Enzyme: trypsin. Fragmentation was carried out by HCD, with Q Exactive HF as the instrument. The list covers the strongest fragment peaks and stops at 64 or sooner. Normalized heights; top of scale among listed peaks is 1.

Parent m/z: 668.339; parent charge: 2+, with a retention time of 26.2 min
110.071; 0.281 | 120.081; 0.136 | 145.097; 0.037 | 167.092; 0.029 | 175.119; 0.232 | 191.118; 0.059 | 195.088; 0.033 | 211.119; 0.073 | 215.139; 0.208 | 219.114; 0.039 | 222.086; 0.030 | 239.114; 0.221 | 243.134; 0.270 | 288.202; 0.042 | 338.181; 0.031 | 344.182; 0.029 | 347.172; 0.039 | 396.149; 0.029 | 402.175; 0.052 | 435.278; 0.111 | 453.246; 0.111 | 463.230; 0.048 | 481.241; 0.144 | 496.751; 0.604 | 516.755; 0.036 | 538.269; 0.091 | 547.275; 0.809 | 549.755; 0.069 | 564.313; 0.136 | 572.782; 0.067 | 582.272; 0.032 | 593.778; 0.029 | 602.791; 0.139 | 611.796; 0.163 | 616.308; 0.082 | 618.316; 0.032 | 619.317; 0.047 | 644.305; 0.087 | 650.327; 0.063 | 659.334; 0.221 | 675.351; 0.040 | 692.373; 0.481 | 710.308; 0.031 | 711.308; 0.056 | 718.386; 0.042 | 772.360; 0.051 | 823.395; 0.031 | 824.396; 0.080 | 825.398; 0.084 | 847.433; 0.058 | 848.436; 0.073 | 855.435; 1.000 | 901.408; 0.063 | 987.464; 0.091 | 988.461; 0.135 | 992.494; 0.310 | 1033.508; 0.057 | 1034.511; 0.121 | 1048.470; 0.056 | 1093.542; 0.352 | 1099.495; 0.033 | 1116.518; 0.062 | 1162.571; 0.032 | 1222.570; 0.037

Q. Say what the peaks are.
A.
- 110.071: Imm-H
- 120.081: Imm-F
- 175.119: y_1
- 211.119: int TH-28
- 215.139: a_2
- 239.114: int TH
- 243.134: b_2
- 288.202: y_2
- 338.181: y_5-17^2
- 344.182: b_3
- 402.175: int THY
- 453.246: a_4
- 463.230: b_4-18
- 481.241: b_4
- 496.751: y_7^2
- 538.269: y_8-18^2
- 547.275: y_8^2
- 564.313: y_4
- 602.791: y_9-18^2
- 611.796: y_9^2
- 616.308: a_5
- 644.305: b_5
- 659.334: precursor-18^2
- 675.351: y_5-17
- 692.373: y_5
- 772.360: b_6
- 855.435: y_6
- 901.408: b_7
- 992.494: y_7
- 1048.470: b_8
- 1093.542: y_8

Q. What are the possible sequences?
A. LETHYQEFLR, 99%

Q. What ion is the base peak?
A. Peak at m/z 855.435, assigned y_6: the last 6 residues (YQEFLR), charge 1+.

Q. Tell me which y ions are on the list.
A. y1, y2, y4, y5, y6, y7, y8 and y9.

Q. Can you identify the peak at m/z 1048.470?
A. What appears at m/z 1048.470 is b_8, namely the first 8 residues (LETHYQEF), charge 1+.

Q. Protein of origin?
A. Desmoplakin-like (F2P81_000545, A0A6A4TXT8), residues 660 to 669 (not unique: other genes encoding it, 2).